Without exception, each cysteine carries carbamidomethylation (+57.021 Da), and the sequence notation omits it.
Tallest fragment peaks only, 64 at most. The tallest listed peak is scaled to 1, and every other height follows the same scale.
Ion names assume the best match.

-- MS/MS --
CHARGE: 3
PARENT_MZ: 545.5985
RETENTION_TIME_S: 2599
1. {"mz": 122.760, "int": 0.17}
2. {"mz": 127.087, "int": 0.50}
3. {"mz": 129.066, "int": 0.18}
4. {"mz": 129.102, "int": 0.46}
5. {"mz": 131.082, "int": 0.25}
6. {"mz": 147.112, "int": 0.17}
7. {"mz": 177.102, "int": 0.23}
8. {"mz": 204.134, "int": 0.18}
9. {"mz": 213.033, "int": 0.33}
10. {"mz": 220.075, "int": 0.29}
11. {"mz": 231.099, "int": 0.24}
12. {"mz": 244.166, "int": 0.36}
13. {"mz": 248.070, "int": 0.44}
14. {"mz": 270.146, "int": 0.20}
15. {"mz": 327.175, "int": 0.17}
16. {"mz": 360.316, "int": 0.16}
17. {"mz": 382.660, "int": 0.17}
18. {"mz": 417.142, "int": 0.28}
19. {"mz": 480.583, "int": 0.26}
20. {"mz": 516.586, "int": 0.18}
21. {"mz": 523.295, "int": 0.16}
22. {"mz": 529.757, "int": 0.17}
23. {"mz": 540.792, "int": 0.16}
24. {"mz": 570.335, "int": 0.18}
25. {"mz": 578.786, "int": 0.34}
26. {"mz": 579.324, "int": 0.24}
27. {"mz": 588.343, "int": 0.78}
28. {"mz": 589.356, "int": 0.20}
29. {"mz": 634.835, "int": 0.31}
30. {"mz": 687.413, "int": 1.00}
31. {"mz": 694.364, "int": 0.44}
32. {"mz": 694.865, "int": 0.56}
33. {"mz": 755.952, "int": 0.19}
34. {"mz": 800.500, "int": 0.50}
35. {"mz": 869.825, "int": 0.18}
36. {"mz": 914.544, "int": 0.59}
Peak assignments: 147.112 = y1, 204.134 = y2, 588.343 = y5, 687.413 = y6, 800.500 = y7, 914.544 = y8, 579.324 = y10^2, 694.364 = y12^2, 516.586 = y13^3, 248.070 = b2, 129.102 = y1-H2O, 570.335 = y5-H2O, 634.835 = y11-H2O^2, 220.075 = a2, 231.099 = int. TE, 694.865 = y12^2+i
Best match: SCTENENLVERVGK
Probability correct: 99%
Mods: only the fixed ones; Elemental formula: C65H111N21O26S; Monoisotopic mass: 1633.7730 Da; Explained intensity: 58%; Protein: Histone-lysine N-methyltransferase PRDM9-like (LOC113499065, A0A7E5W3M4); Taxon: Trichoplusia ni; Observed mass: 1633.774 Da; Stretches of unproven order: T3-E4, N5-E6, E10-V12

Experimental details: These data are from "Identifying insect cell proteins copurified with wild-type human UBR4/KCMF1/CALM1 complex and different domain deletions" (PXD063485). organism=Trichoplusia ni. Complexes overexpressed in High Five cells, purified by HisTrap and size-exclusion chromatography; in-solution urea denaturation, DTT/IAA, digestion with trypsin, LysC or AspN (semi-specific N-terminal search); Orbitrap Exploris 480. The peptides result from digestion with trypsin. Fragmentation: HCD; instrument: Orbitrap Exploris 480.